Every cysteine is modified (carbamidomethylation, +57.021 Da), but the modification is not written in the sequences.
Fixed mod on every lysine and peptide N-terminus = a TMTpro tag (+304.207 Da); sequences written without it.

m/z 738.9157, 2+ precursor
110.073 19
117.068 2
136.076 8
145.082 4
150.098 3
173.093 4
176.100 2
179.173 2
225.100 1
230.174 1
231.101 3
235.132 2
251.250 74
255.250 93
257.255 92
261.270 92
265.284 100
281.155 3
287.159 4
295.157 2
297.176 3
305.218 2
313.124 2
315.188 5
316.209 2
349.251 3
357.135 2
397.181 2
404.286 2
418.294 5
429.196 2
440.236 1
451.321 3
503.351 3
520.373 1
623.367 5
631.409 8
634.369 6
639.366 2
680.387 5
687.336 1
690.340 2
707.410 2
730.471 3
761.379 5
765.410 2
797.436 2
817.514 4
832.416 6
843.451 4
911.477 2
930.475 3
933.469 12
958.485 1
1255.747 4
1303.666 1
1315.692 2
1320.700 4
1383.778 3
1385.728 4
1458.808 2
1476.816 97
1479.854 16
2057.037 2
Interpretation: ITDYGGDK - highly likely, 90%
Mods: only the fixed ones
Precursor mass error: +3.5 ppm
Matched intensity: 18%
Bond coverage: 7 of 7
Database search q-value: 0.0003
Peak annotations: 1476.816: parent, 136.076: immonium Y, 634.369: b3, 418.294: b1, 623.367: y3, 680.387: y4, 843.451: y5, 451.321: y1, 911.477: b6, 797.436: b4, 958.485: y6
Probably co-isolated: VVQVSAGDSHTAALTEDGR [z=3] - 503.351: b2, 631.409: b3, 690.340: y6, 730.471: b4, 761.379: y7, 817.514: b5, 832.416: y8, 1385.728: b11

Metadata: Organism of origin: Cricetulus griseus. Sample conditions: run type: fraction series; strain: CHO-K1 GS; material: cells; extract: tryptic peptides, high pH reversed-phase fraction; fraction: fraction 2. The protein sample was treated with trypsin for digestion. Mass spectrometer: timsTOF Pro.